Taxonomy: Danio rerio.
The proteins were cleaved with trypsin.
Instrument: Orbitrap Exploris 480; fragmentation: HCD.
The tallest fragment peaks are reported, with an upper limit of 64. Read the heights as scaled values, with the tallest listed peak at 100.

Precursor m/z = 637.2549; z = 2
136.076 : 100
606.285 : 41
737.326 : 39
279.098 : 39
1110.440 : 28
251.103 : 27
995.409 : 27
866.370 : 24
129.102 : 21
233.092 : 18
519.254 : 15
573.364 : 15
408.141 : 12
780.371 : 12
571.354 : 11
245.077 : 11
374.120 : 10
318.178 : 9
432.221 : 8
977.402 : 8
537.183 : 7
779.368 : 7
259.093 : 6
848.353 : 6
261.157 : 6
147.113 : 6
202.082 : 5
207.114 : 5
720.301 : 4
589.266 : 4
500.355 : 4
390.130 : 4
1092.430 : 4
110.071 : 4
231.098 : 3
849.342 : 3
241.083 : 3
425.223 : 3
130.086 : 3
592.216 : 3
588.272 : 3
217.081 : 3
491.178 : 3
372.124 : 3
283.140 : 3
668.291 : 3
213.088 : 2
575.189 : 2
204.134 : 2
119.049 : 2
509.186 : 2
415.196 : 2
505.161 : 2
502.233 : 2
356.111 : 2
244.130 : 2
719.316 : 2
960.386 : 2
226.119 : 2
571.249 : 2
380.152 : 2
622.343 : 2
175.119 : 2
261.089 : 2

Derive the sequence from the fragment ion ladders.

With a charge of 2+, the precursor at m/z 637.2549 amounts to 1272.495 Da as a neutral molecule.

For the y series, read from the C-terminus and start from water plus a proton (19.018):
y1 147.113: +128.095 = K
y2 261.157: +114.044 = N
y3 318.178: +57.021 = G
y4 432.221: +114.043 = N
y5 519.254: +87.033 = S
y6 606.285: +87.031 = S
y7 737.326: +131.041 = M
y8 866.370: +129.044 = E
y9 995.409: +129.039 = E
y10 1110.440: +115.031 = D
Subtracting the last y ion from MH+: 163.06 = Y

b-ion ladder, read starting at the N-terminus, from a single proton (1.007):
b2 279.098: +278.091 = a gap that fits D + Y, or F + M, or M + M(+15.99) (order open)
b3 408.141: +129.043 = E
b4 537.183: +129.042 = E

Peptide match YDEEMSSNGNK; calc. mass 1272.493 Da.

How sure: 99%
Identified fragments: 147.113: y1, 261.157: y2, 318.178: y3, 432.221: y4, 519.254: y5, 606.285: y6, 737.326: y7, 866.370: y8, 995.409: y9, 1110.440: y10, 279.098: b2, 408.141: b3, 537.183: b4, 129.102: y1-H2O, 130.086: y1-NH3, 244.130: y2-NH3, 415.196: y4-NH3, 588.272: y6-H2O, 719.316: y7-H2O, 720.301: y7-NH3, 848.353: y8-H2O, 849.342: y8-NH3, 977.402: y9-H2O, 1092.430: y10-H2O, 261.089: b2-H2O, 390.130: b3-H2O, 251.103: a2, 509.186: a4, 202.082: int. SN, 217.081: int. DE-CO, 231.098: int. EE-CO, 241.083: int. EE-H2O, 245.077: int. DE, 259.093: int. EE, 356.111: int. DEE-H2O, 374.120: int. DEE, 505.161: int. DEEM, 136.076: immonium Y